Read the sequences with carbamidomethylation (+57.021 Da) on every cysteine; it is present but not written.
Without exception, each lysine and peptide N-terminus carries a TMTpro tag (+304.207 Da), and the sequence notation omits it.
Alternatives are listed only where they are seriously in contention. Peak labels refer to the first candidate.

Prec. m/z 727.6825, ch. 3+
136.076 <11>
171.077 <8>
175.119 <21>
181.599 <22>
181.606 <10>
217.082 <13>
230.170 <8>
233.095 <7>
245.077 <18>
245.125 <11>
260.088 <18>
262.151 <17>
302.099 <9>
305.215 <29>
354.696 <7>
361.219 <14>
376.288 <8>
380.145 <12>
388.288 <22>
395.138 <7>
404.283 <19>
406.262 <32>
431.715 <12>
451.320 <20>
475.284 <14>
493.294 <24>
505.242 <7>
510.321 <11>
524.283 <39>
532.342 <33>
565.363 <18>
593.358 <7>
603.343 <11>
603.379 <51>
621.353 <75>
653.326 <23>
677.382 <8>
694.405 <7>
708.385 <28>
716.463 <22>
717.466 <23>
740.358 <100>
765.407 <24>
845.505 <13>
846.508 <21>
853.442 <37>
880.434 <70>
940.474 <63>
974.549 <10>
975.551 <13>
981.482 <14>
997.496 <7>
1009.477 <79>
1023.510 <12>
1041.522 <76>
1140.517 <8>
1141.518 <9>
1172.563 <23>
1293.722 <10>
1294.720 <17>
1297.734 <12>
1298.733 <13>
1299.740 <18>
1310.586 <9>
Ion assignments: 175.119 = y1 | 262.151 = y2 | 361.219 = y3 | 524.283 = y4 | 653.326 = y5 | 740.358 = y6 | 853.442 = y7 | 940.474 = y8 | 1041.522 = y9 | 1172.563 = y10 | 406.262 = b1 | 493.294 = b2 | 621.353 = b3 | 708.385 = b4 | 765.407 = b5 | 880.434 = b6 | 1009.477 = b7 | 1140.517 = b8 | 245.125 = y2-NH3 | 1023.510 = y9-H2O | 475.284 = b2-H2O | 603.343 = b3-H2O | 1310.586 = b10-H2O | 593.358 = a3 | 981.482 = a7 | 217.082 = int(SE) | 233.095 = int(MT) | 245.077 = int(DE) | 260.088 = int(SGD) | 302.099 = int(GDE) | 380.145 = int(SEY) | 136.076 = Imm-Y | 305.215 = cleaved tag | 1141.518 = b8 13C
Candidate: TSQSGDEMTSLSEYVSR (99%)
Modifications: only the fixed ones | Molecular formula: C83[13C]7H146N22[15N]2O36S | Theoretical neutral mass: 2180.0228 Da | Error: +1.3 ppm | Share of listed intensity explained: 68% | Bonds covered: 16 of 16 | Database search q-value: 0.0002 | Protein's organism: Mus musculus | Cleavage: one end was not made by the enzyme

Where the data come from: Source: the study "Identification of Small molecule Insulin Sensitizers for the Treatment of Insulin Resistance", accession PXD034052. The specimen is from Mus musculus. Conditions of this sample: multiplex: pooled TMTpro-16plex channels of mixed experimental conditions. The enzyme used for digestion was trypsin. Setup: Orbitrap Eclipse, HCD.